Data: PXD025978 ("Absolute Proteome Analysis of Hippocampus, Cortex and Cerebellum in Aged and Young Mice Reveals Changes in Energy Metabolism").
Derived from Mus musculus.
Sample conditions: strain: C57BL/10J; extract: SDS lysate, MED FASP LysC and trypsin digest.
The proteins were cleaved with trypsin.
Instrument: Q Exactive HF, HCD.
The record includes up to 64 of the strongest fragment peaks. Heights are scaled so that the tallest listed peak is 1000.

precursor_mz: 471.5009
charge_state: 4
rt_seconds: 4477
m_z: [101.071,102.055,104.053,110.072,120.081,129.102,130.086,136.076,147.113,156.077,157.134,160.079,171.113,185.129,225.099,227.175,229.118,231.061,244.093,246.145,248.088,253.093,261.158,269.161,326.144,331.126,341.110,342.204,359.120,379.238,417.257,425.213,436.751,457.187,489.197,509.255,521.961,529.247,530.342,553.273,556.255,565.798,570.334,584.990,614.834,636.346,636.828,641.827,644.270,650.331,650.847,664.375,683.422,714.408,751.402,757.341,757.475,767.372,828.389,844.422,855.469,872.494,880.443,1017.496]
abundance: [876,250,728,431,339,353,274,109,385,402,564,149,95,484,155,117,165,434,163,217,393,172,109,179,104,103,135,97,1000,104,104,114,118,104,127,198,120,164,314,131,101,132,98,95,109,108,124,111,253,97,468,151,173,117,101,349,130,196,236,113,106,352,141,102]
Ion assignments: y1 = 147.11, y2 = 261.16, y3 = 417.26, y4 = 530.34, y6 = 757.48, y6^2+ = 379.24, y7 = 872.49, y7^2+ = 436.75, y10^2+ = 614.83, y11^2+ = 664.38, y13^3+ = 521.96, b4 = 457.19, b5 = 556.26, y1-18 = 129.10, y1-17 = 130.09, y7-17 = 855.47, TSH internal = 326.14, TSHV internal = 425.21, imm E = 102.06, imm M = 104.05, imm H = 110.07
Best match: MTSHVVNEIDNILRNK
Confidence: 99%
Modified residues: none; Calculated mass: 1881.9731 Da; Explained intensity: 31%; Bond coverage: 10 of 15; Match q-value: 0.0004; Residues the ladder does not order: M1-S3, N7-I9, N11-I12